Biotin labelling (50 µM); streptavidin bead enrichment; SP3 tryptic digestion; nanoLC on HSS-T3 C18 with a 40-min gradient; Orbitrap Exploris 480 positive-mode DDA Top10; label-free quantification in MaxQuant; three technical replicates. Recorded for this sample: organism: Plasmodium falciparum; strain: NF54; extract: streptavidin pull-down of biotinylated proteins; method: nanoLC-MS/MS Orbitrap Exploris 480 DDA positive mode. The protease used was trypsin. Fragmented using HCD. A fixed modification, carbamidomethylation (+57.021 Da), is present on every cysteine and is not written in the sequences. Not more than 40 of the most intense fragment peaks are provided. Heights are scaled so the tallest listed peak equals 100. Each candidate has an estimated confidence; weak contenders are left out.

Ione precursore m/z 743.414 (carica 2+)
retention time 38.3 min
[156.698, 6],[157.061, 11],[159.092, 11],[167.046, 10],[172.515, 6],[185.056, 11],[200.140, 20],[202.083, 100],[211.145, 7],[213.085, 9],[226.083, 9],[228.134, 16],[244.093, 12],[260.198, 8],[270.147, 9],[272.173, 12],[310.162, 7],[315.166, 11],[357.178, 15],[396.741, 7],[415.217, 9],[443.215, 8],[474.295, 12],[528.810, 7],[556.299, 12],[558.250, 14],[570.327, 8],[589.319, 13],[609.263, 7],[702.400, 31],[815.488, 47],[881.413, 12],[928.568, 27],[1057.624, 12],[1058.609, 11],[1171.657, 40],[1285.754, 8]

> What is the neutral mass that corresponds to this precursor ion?
Neutral mass: 1484.813 Da; formula: (m/z − 1.00728) × 2.

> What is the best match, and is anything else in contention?
SNINEIIIDDVIK
Confidence: 0.99

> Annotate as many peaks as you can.
y2 (260.198); y4 (474.295); y5 (589.319); y6 (702.400); y7 (815.488); y8 (928.568); y9 (1057.624); y10 (1171.657); b2 (202.083); b3 (315.166); b5 (558.250); b2-NH3 (185.056); internal-NI-CO (200.140); internal-NE-H2O (226.083); internal-NI (228.134); internal-NE (244.093); internal-INE (357.178); internal-IDDV (443.215)

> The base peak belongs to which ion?
m/z 202.083 is assigned as b2, that is, the first 2 residues (SN), charge 1+.

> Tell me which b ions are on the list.
b2, b3 and b5.

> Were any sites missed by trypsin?
The peptide contains none.